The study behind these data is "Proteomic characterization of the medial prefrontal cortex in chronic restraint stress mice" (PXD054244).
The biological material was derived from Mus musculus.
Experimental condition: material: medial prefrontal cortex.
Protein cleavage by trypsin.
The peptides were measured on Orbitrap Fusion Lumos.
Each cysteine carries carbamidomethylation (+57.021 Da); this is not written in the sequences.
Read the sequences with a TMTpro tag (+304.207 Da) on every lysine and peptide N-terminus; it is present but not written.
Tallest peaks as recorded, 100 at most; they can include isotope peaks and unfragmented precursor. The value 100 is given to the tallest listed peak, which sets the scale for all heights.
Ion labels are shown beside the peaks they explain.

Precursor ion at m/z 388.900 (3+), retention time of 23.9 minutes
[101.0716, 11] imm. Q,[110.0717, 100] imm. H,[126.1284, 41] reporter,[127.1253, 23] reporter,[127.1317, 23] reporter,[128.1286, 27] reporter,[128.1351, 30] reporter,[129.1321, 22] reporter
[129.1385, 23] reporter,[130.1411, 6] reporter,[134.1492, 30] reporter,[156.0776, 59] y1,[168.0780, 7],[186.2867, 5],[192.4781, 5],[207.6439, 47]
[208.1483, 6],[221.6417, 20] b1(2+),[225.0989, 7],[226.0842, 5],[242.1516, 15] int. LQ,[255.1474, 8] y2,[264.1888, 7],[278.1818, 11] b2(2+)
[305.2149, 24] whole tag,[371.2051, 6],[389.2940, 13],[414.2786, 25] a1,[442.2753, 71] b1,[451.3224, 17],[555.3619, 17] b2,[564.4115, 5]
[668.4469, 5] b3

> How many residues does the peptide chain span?
Its length is 7 residues.

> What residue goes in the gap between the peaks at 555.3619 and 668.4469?
The step is 113.0850; leucine or isoleucine (L/I) has residue mass 113.0841 and matches it.

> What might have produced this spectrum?
HLLQNVH (prob. 0.95)